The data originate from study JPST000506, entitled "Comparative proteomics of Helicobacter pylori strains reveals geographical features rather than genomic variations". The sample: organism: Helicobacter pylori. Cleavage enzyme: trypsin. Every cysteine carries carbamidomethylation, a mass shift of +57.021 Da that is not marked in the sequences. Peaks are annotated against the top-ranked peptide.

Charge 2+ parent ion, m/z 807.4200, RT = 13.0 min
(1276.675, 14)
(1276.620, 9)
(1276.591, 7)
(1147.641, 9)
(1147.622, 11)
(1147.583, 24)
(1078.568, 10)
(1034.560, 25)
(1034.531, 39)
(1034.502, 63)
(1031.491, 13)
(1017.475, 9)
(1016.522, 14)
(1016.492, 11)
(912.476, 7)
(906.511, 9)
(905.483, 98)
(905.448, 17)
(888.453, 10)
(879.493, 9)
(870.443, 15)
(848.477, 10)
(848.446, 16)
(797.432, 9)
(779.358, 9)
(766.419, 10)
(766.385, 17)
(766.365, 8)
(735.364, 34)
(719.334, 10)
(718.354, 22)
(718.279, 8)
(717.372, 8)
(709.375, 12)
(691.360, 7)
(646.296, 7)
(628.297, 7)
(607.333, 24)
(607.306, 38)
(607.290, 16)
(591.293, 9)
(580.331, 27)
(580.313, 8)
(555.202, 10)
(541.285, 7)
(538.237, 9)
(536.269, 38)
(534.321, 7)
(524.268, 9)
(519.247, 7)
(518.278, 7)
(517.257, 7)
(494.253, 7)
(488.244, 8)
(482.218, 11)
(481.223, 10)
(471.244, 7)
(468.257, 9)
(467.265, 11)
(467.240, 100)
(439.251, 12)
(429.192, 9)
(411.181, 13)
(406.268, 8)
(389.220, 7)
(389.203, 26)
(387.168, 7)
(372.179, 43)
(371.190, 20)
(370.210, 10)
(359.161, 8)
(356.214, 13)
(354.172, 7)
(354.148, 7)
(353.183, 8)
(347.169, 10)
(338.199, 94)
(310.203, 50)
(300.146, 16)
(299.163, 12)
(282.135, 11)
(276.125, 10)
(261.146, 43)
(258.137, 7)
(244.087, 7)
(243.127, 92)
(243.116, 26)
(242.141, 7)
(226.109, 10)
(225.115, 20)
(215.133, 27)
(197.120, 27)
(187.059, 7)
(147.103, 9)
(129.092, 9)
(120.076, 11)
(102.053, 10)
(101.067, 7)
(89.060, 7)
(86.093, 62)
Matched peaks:
m/z 389.22: y3
m/z 519.25: y4-NH3
m/z 580.33: b5
m/z 691.36: b6-H2O
m/z 709.38: b6
m/z 718.35: y6-NH3
m/z 735.36: y6
m/z 766.39: b7
m/z 848.48: y7
m/z 879.49: b8
m/z 888.45: y8-NH3
m/z 905.48: y8
m/z 1016.52: y9-H2O
m/z 1034.53: y9
m/z 1078.57: b10
m/z 1147.62: y10
m/z 1276.68: y11
Candidate: [Gln->pyro-Glu]-QLIELEGLQAFQNK
Est. probability: 65%
Other candidates: [Gln->pyro-Glu]-QLLELEGLQAFQNK, probability 35%